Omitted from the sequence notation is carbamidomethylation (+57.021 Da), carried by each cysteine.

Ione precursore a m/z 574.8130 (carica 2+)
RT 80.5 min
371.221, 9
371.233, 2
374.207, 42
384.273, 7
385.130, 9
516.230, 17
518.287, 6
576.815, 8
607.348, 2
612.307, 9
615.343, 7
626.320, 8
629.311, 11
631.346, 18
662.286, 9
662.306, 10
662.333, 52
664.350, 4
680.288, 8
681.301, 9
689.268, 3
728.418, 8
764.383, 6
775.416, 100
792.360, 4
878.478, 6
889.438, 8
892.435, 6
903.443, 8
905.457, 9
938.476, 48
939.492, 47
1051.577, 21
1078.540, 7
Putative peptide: PLYIGSEEIK
Match probability: 99%
Calculated monoisotopic mass: 1147.6125 Da
Error: -0.9 ppm
Explained intensity: 56%
Cleavages seen: 6 of 9
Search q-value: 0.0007
Organism: Flavobacterium johnsoniae
Peptide ends: one end was not made by the enzyme
Residues whose order the peaks leave open: G5-S6, I9-K10
Matched peaks:
371.221, 9 <none>
371.233, 2 <y3-H2O>
374.207, 42 <b3>
384.273, 7 <none>
385.130, 9 <none>
516.230, 17 <none>
518.287, 6 <y4>
576.815, 8 <none>
607.348, 2 <none>
612.307, 9 <none>
615.343, 7 <none>
626.320, 8 <none>
629.311, 11 <none>
631.346, 18 <b6>
662.286, 9 <none>
662.306, 10 <none>
662.333, 52 <y6>
664.350, 4 <none>
680.288, 8 <none>
681.301, 9 <none>
689.268, 3 <none>
728.418, 8 <none>
764.383, 6 <none>
775.416, 100 <y7>
792.360, 4 <none>
878.478, 6 <none>
889.438, 8 <b8>
892.435, 6 <none>
903.443, 8 <none>
905.457, 9 <none>
938.476, 48 <y8>
939.492, 47 <none>
1051.577, 21 <y9>
1078.540, 7 <none>

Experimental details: The sample originates from Flavobacterium johnsoniae. Experimental condition: medium: CYE medium. Digestion of the proteins employed trypsin. Source instrument: timsTOF Pro.